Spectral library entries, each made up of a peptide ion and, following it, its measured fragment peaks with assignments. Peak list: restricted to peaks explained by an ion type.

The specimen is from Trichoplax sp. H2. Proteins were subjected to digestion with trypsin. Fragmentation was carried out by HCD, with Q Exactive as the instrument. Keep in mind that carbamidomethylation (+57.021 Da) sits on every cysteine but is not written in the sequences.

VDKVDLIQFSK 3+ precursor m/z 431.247
101.071, 137 imm Q
120.081, 672 imm F
129.102, 999 y1-H2O
130.086, 261 y1-NH3
147.113, 371 y1
187.105, 35 a2
216.134, 55 y2-H2O
234.144, 345 y2
325.186, 88 b3-H2O
328.187, 49 internal VDL
343.198, 109 b3
363.165, 44 internal QFS
381.212, 217 y3
456.281, 53 internal KVDL
458.224, 50 internal DKVD
491.259, 194 y4-H2O
492.245, 286 y4-NH3
509.272, 232 y4
557.291, 47 b5
622.356, 80 y5
652.360, 31 b6-H2O
670.371, 154 b6
850.464, 97 y7
949.535, 87 y8
Assignment confidence: almost certain

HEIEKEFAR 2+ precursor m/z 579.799
84.045, 14 imm E-H2O
84.081, 167 imm K-NH3
86.097, 119 imm L/I
102.055, 13 imm E
110.071, 999 imm H
112.087, 15 imm R-NH3
120.081, 18 imm F
158.092, 17 y1-NH3
175.118, 166 y1
239.114, 224 a2
249.098, 145 b2-H2O
267.108, 493 b2
362.179, 114 b3-H2O
380.192, 60 b3
381.201, 15 y6-H2O^2
393.224, 34 y3
502.263, 22 y8-H2O^2
522.264, 20 y4
570.793, 21 precursor-H2O^2
650.356, 110 y5
779.404, 140 y6
892.486, 330 y7
1021.527, 123 y8
Assignment confidence: almost certain

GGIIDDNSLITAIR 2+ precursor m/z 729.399
175.119, 423 y1
228.134, 800 b3
341.220, 93 b4
359.236, 113 y3
460.286, 428 y4
573.366, 300 y5
686.454, 265 y6
773.483, 310 y7
887.527, 265 y8
1002.541, 246 y9
1117.589, 999 y10
Assignment confidence: almost certain

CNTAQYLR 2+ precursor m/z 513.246
74.061, 209 imm T
84.045, 298 imm Q-NH3
86.097, 600 imm L/I
87.055, 70 imm N
101.071, 251 imm Q
133.043, 999 a1
136.075, 744 imm Y
158.093, 73 y1-NH3
175.118, 737 y1
247.084, 57 a2
258.055, 415 b2-NH3
275.080, 639 b2
288.202, 341 y2
358.117, 203 b3-H2O
359.101, 95 b3-NH3
376.126, 122 b3
451.265, 629 y3
504.237, 211 precursor-H2O^2
504.729, 116 precursor-NH3^2
562.297, 243 y4-NH3
579.326, 828 y4
650.363, 837 y5
733.393, 75 y6-H2O
751.410, 690 y6
848.426, 82 y7-NH3
865.444, 87 y7
Assignment confidence: almost certain